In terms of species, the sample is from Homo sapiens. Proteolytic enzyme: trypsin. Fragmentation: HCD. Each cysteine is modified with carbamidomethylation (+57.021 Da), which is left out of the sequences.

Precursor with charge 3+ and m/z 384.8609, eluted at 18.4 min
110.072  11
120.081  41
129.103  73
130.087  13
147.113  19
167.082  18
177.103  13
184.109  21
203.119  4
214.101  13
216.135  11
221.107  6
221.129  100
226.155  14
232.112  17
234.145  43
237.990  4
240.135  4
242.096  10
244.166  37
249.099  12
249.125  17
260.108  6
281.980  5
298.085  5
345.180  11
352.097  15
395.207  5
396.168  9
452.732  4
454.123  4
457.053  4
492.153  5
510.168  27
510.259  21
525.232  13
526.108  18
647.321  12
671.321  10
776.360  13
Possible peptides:
#1 TFKQ[Deamidated]HFESK - 99%
Calculated monoisotopic mass: 1151.5611 Da | Precursor mass error: -0.2 ppm | Matched intensity: 57% | Bonds covered: 6 of 8 | Measured neutral mass: 1151.561 Da | Order not fixed by the main ion series: T1-F2, F6-E7
Peak assignments:
ion	m/z
a2	221.13
y1-H2O	129.10
y2	234.15
immonium F	120.08
y4	510.26
y1	147.11
b2	249.13
y6	776.36
y1-NH3	130.09
y5	647.32
y3-H2O	345.18
y2-H2O	216.14
immonium H	110.07
internal KQ[Deamidated]H	395.21
y7²⁺	452.73